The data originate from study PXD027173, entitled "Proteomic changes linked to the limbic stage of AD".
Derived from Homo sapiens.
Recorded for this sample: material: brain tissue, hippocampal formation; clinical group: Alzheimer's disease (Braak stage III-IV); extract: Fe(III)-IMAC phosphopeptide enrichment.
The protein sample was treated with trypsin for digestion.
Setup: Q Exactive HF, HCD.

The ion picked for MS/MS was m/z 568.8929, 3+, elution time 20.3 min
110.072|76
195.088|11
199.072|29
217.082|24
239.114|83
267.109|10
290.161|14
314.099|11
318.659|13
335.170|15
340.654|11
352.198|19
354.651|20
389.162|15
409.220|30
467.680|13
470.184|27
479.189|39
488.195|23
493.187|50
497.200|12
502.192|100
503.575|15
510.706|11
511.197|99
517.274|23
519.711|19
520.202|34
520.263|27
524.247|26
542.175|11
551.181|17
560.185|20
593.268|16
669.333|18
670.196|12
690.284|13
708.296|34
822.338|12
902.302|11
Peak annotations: 517.274 is y5 | 267.109 is b2 | 524.247 is b5 | 593.268 is b6-H2O | 239.114 is a2 | 110.072 is immonium H
Candidate sequences:
#1 HEVSASTQS[Phospho]T[Phospho]PASSR (prob. 20%)
#2 HEVSAS[Phospho]TQST[Phospho]PASSR (prob. 10%)
#3 HEVSAS[Phospho]TQS[Phospho]TPASSR (prob. 10%)
#4 HEVSAST[Phospho]QS[Phospho]TPASSR (prob. 5%)
These differ only in where the modification sits.